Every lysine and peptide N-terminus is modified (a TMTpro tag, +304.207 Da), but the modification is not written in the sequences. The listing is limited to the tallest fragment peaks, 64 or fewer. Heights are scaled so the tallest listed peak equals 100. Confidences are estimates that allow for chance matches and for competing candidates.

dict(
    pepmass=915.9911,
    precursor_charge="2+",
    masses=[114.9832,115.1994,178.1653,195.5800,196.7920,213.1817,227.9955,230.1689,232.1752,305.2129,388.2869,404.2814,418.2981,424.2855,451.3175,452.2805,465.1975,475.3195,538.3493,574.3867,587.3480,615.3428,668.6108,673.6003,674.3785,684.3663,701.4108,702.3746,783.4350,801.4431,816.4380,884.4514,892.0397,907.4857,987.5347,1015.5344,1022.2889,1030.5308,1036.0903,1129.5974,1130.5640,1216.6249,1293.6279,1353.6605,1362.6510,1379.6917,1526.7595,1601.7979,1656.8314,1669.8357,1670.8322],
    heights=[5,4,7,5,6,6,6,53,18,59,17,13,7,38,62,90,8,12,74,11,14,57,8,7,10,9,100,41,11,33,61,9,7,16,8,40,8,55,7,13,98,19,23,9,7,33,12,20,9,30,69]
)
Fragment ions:
305.2129  whole tag
424.2855  a1
451.3175  y1
452.2805  b1
465.1975  internal-YSVN[+0.9840]
538.3493  y2
587.3480  a2
615.3428  b2
674.3785  a3
684.3663  b3-18
701.4108  y3
702.3746  b3
783.4350  b4-18
801.4431  b4
816.4380  y4
1015.5344  b6
1030.5308  y6
1129.5974  y7
1130.5640  b7
1216.6249  y8
1293.6279  b8
1362.6510  b9-18
1379.6917  y9
Best candidate: FYSVN[+0.9840]VDYSK
How sure: likely, 80%
Neutral mass: 1829.968 Da

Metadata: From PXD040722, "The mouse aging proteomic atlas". The biological source of the sample is Mus musculus. Conditions of this sample: strain: C57BL/6J; genotype: wild type; mixed in run: ages 6, 15, 24 and 30 months. Cleaved with trypsin. Instrument: Orbitrap Fusion Lumos.